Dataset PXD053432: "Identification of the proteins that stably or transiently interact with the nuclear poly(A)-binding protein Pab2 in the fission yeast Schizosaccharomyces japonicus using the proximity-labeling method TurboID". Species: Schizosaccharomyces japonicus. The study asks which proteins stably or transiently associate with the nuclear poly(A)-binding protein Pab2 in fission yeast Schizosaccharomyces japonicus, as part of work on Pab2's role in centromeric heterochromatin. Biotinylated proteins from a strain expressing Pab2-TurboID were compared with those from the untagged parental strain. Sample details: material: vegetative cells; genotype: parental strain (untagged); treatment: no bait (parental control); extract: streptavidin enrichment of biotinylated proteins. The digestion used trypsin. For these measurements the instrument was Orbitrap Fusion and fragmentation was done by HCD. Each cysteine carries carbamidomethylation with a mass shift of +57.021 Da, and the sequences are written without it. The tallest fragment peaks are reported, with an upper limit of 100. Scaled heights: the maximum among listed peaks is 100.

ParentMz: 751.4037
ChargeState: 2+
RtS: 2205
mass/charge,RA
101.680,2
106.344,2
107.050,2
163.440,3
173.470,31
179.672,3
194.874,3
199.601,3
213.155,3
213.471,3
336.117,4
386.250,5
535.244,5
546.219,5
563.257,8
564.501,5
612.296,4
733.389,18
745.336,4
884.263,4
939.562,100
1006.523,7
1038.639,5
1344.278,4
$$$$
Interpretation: GYDQVPTTVVAPVR
Conf.: 0.40
Observed mass: 1500.793 Da
Peak assignments: 939.562 (y_9); 1038.639 (y_10); 336.117 (b_3); 563.257 (b_5); 546.219 (b_5-17)